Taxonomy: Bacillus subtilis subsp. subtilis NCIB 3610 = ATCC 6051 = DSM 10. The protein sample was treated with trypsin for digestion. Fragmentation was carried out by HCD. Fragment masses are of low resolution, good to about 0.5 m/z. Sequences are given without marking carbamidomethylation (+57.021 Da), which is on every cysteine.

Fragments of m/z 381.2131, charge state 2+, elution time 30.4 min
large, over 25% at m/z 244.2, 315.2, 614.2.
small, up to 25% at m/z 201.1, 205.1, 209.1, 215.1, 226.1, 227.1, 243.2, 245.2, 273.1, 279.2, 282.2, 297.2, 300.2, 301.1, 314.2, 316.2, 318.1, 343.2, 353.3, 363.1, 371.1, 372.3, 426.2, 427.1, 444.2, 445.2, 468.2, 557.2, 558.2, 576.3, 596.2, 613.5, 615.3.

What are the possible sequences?
FGLEAPK
Match confidence: firm

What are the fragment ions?
614.2 → y6
244.2 → y2
315.2 → y3
557.2 → y5
444.2 → y4
205.1 → b2
226.1 → y2-H2O
300.2 → b3-H2O
426.2 → y4-H2O
558.2 → y5 M+1
318.1 → b3
279.2 → y5^2
445.2 → y4 M+1

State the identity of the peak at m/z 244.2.
m/z 244.2 is labelled y2, which refers to the last 2 residues (PK), charge 1+.